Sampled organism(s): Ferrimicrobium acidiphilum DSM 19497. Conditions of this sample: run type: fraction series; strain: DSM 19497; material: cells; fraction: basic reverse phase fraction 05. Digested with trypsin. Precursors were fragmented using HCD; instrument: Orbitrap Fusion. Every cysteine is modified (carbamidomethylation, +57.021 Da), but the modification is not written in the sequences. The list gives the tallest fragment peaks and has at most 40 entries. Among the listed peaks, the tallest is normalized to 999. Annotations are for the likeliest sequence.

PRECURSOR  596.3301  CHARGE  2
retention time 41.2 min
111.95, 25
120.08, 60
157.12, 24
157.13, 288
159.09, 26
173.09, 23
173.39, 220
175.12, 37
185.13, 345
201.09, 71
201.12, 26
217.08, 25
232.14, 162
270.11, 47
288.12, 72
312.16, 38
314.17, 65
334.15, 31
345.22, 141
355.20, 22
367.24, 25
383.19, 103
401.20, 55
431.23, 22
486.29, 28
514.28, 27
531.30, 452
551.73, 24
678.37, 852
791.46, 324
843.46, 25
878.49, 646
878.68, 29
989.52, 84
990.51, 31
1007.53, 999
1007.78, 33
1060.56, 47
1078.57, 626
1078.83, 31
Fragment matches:
175.12 y1+ +R
232.14 y2+ +G
345.22 y3+ +L
531.30 y4+ +W
678.37 y5+ +F
791.46 y6+ +L
878.49 y7+ +S
1007.53 y8+ +E
1078.57 y9+ +A
185.13 b2+ +IA
314.17 b3+ +E
401.20 b4+ +S
514.28 b5+ +L
431.23 y7-NH3++
989.52 y8-H2O+
990.51 y8-NH3+
1060.56 y9-H2O+
383.19 b4-H2O+
157.13 a2+
486.29 a5+
173.09 AE-CO internal
201.09 AE internal
201.12 SL internal
217.08 ES internal
270.11 AES-H2O internal
288.12 AES internal
334.15 FW internal
120.08 immonium F
159.09 immonium W
Putative peptide: IAESLFWLGR
Conf.: secure, 99%
Modifications: none
Calculated mass: 1190.6448 Da
Precursor error: +0.7 ppm
Share of listed intensity explained: 92%
Cleavages seen: 9 of 9
Protein's organism: Ferrimicrobium acidiphilum
Measured neutral mass: 1190.646 Da
Residues the ladder does not order: none